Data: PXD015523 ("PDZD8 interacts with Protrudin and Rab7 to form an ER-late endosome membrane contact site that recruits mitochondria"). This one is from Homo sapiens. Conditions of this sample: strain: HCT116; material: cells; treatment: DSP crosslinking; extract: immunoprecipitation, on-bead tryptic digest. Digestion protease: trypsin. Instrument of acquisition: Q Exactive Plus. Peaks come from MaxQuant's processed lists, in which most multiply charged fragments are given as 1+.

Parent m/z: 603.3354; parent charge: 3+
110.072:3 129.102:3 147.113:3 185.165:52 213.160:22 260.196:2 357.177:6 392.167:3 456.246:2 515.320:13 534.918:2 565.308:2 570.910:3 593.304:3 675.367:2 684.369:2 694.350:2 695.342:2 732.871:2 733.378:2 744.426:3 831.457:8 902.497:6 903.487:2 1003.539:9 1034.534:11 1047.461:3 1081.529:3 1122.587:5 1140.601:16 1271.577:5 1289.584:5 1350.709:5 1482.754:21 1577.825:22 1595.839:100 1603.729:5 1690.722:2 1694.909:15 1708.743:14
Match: LVLDQVHTASGTAPGTLK (0.99)
Modified residues: none
Elemental formula: C79H134N22O26
Share of listed intensity explained: 83%
Backbone bonds with an ion: 12 of 17
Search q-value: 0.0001
Neutral mass: 1806.984 Da
Residues whose order the peaks leave open: Q5-V6, G11-A13, P14-T16
Annotation: imm H = 110.072 | y1-H2O = 129.102 | y1 = 147.113 | a2 = 185.165 | b2 = 213.160 | y2 = 260.196 | internal LDQ = 357.177 | internal VLDQ = 456.246 | y5 = 515.320 | y14-H2O^2+ = 675.367 | y14^2+ = 684.369 | y15-H2O^2+ = 732.871 | y15-H2O^2+ isotope = 733.378 | y8 = 744.426 | y9 = 831.457 | y10 = 902.497 | y11 = 1003.539 | y12-H2O = 1122.587 | y12 = 1140.601 | y14-NH3 = 1350.709 | y15 = 1482.754 | y16-H2O = 1577.825 | y16 = 1595.839 | y17 = 1694.909